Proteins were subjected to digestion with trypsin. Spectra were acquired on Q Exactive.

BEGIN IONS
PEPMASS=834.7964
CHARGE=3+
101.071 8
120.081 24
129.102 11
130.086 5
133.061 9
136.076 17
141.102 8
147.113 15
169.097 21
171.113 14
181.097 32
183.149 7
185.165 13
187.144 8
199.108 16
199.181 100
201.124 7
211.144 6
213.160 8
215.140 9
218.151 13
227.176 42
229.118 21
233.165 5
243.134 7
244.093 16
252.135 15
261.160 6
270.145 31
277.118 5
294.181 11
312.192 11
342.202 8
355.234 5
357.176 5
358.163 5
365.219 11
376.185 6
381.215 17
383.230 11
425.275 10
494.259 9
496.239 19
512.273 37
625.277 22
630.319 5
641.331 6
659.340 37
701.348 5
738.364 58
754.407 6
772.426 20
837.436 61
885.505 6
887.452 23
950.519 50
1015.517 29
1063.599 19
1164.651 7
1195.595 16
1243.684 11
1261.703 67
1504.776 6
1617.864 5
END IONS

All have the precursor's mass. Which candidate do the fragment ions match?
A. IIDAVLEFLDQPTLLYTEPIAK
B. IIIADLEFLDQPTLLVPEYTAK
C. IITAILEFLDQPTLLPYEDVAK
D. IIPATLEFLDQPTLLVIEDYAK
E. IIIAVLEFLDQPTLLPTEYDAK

D (IIPATLEFLDQPTLLVIEDYAK). The counts of b and y ions that match are 4 for A, 3 for B, 3 for C, 15 for D and 5 for E.

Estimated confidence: secure
Explained peaks:
  101.071 immonium Q
  120.081 immonium F
  129.102 y(1)-H2O
  130.086 y(1)-NH3
  136.076 immonium Y
  141.102 internal PA-CO
  147.113 y(1)
  169.097 internal PA
  171.113 internal PT-CO
  181.097 internal PT-H2O
  183.149 internal IP-CO
  185.165 internal LV-CO
  187.144 internal TL-CO
  199.108 internal PT
  199.181 a(2)
  201.124 y(2)-NH3
  211.144 internal IP
  213.160 internal LV
  215.140 internal TL
  218.151 y(2)
  227.176 b(2)
  229.118 internal LD
  233.165 internal FL-CO
  243.134 internal LE
  244.093 internal DQ
  252.135 internal PAT-H2O
  261.160 internal FL
  270.145 internal PAT
  277.118 internal EF
  294.181 internal PTL-H2O
  312.192 internal PTL
  342.202 internal VIE
  357.176 internal LDQ
  358.163 internal IED
  376.185 internal FLD
  381.215 y(3)
  383.230 internal IPAT
  425.275 internal PTLL
  496.239 y(4)
  512.273 internal PATLE
  625.277 y(5)
  659.340 internal PATLEF
  738.364 y(6)
  837.436 y(7)
  885.505 b(8)
  950.519 y(8)
  1063.599 y(9)
  1164.651 y(10)
  1243.684 y(11)-H2O
  1261.703 y(11)
  1504.776 y(13)
  1617.864 y(14)